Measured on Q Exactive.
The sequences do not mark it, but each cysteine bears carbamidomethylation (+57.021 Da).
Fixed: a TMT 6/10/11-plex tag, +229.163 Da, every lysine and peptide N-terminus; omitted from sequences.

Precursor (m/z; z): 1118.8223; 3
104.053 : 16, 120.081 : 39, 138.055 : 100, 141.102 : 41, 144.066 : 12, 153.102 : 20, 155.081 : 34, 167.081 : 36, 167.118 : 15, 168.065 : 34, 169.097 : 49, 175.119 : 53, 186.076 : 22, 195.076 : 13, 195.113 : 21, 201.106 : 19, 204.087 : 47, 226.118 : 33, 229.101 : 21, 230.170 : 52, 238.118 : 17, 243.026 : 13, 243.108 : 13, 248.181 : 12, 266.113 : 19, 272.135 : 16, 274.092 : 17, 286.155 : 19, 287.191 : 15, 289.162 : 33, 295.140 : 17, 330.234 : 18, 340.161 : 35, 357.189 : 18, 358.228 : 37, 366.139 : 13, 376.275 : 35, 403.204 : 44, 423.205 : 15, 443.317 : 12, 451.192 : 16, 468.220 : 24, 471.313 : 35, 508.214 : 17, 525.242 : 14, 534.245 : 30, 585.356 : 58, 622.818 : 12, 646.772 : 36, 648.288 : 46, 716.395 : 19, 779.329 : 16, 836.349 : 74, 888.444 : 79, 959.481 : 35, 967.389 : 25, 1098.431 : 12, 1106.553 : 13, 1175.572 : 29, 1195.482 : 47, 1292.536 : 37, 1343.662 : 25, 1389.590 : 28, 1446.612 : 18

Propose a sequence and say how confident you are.
GAINMGDAFS[Phospho]PAPAGNQGPPPMMGMNMNNR, firm

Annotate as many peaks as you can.
175.12 (y1), 289.16 (y2), 403.20 (y3), 534.25 (y4), 648.29 (y5), 779.33 (y6), 836.35 (y7), 967.39 (y8), 1098.43 (y9), 1195.48 (y10), 1292.54 (y11), 646.77 (y11 2+), 1389.59 (y12), 1446.61 (y13), 287.19 (b1), 358.23 (b2), 471.31 (b3), 585.36 (b4), 716.40 (b5), 888.44 (b7), 959.48 (b8), 1106.55 (b9), 272.14 (y2-NH3), 1175.57 (b10-H3PO4), 1343.66 (b12-H3PO4), 330.23 (a2), 443.32 (a3), 141.10 (int. PA-CO), 155.08 (int. GP), 167.12 (int. PP-CO), 169.10 (int. PA), 195.11 (int. PP), 201.11 (int. PM-CO), 226.12 (int. PAG), 229.10 (int. PM), 243.11 (int. NQ), 340.16 (int. PAGN), 423.21 (int. PPPM), 468.22 (int. PAGNQ), 525.24 (int. PAGNQG), 104.05 (immonium M), 120.08 (immonium F), 230.17 (tag ion)

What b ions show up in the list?
b1, b2, b3, b4, b5, b7, b8 and b9.

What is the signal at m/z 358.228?
The ion b2 accounts for m/z 358.228: the first 2 residues (GA), charge 1+.

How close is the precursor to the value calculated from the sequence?
m/z calculated: 1118.8231. Resulting error: -0.8 ppm.

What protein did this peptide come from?
Paraspeckle component 1 (PSPC1, Q8WXF1), residues 400 to 429.